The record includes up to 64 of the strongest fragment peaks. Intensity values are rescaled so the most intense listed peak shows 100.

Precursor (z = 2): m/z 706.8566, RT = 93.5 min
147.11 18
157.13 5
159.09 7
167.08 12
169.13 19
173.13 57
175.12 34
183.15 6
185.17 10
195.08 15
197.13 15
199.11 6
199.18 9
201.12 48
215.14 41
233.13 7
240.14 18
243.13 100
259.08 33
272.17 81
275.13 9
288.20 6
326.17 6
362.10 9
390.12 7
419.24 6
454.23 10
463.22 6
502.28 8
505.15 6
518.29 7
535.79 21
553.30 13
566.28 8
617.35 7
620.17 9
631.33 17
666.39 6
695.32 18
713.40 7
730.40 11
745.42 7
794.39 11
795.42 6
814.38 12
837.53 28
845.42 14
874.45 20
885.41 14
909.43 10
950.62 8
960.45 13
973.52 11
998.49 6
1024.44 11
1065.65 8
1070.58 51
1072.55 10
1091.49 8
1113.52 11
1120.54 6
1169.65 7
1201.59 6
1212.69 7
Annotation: {"272.17": "y2", "173.13": "a2", "201.12": "b2", "175.12": "y1", "885.41": "y7", "814.38": "y6", "1113.52": "y9", "463.22": "internal DLAY", "998.49": "y8"}
Top hit: SLVDLAYTYDPR
Reliability: almost certain
PTMs: none | Molecular formula: C64H97N15O21 | Mass error: +0.2 ppm | Bonds covered: 7 of 11 | Protein's organism: Bombyx mori | Neutral mass: 1411.699 Da

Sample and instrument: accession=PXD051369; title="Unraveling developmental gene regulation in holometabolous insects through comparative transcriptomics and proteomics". The sample was taken from Bombyx mori. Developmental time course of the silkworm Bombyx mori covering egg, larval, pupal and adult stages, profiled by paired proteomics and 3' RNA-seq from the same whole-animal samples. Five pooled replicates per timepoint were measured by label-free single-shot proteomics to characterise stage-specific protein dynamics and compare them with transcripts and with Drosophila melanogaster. Conditions of this sample: material: whole animal; time: pupa, day 3 post-pupation; stage: pupa. Digestion protease: trypsin. The measurements used Orbitrap Exploris 480 as the mass spectrometer and HCD for fragmentation.